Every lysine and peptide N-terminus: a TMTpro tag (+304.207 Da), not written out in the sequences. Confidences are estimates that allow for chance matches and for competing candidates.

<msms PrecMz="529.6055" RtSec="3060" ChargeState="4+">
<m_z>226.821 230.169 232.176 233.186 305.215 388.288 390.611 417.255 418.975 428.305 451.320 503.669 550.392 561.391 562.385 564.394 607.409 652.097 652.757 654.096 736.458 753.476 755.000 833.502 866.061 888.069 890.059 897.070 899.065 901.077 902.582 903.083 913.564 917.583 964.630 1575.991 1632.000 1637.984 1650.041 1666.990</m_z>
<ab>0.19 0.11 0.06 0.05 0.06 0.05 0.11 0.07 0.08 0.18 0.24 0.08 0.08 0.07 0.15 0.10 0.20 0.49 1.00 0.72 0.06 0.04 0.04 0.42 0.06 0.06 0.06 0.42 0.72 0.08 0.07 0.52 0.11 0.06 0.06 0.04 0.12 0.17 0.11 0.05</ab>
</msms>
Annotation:
| m/z | ion |
|---|---|
| 305.22 | intact tag |
| 390.61 | b2+++ |
| 417.26 | y5++ |
| 428.31 | b3+++ |
| 451.32 | y1+ |
| 503.67 | b5+++ |
| 550.39 | y2+ |
| 607.41 | y3+ |
| 736.46 | y4+ |
| 755.00 | b5++ |
| 833.50 | y5+ |
Matches:
- KKLPEGVK (99%)
Formula: C73[13C]28H175N15[15N]8O23; Mass error: -0.2 ppm; Cleavages seen: 6 of 7; Residues whose order the peaks leave open: K1-K2

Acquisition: The proteins had been digested by trypsin. The measurements were made on Orbitrap Fusion Lumos.